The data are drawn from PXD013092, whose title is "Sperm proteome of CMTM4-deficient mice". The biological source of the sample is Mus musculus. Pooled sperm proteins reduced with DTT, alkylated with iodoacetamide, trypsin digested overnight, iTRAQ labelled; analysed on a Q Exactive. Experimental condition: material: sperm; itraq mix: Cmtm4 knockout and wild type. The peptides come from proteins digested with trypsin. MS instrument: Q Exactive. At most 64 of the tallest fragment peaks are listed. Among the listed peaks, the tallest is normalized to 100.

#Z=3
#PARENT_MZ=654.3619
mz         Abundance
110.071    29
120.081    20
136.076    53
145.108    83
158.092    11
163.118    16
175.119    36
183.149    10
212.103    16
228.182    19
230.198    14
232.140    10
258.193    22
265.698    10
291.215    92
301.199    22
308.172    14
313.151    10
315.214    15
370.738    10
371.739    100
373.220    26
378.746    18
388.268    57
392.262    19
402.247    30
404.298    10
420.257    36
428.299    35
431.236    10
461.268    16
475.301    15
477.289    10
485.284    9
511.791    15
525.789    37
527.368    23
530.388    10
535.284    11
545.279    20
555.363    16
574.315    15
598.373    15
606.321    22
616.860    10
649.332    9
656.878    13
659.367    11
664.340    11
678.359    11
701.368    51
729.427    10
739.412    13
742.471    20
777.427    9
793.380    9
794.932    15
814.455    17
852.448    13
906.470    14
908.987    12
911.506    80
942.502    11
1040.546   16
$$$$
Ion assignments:
* 175.119 = y1 +R
* 232.140 = y2 +G
* 431.236 = y4 +AQ
* 545.279 = y5 +N
* 701.368 = y7 +GV
* 814.455 = y8 +L
* 911.506 = y9 +P
* 1040.546 = y10 +E
* 656.878 = y11++ +K[iTRAQ4plex]
* 794.932 = y13++ +FE
* 852.448 = y14++ +D
* 258.193 = b1 +[iTRAQ4plex]-I
* 373.220 = b2 +D
* 649.332 = b4 +FE
* 461.268 = b5++ +K[iTRAQ4plex]
* 525.789 = b6++ +E
* 574.315 = b7++ +P
* 659.367 = b9++ +LG
* 158.092 = y1-NH3
* 230.198 = a1
* 664.340 = internal DFEK[iTRAQ4plex]
* 678.359 = internal FEK[iTRAQ4plex]E
* 120.081 = F immonium
* 145.108 = intact tag
Assignment: [iTRAQ4plex]-IDFEK[iTRAQ4plex]EPLGVNAQGR
Posterior probability: 99%
Mods: an iTRAQ 4-plex tag on the N-terminus and an iTRAQ 4-plex tag on K5 | Precursor error: +0.9 ppm | Cleavages seen: 12 of 14 | From protein: Cytoplasmic aconitate hydratase (Aco1, P28271) | Taxon: Mus musculus | Precursor neutral mass: 1960.064 Da | Residues whose order the peaks leave open: F3-E4, A12-Q13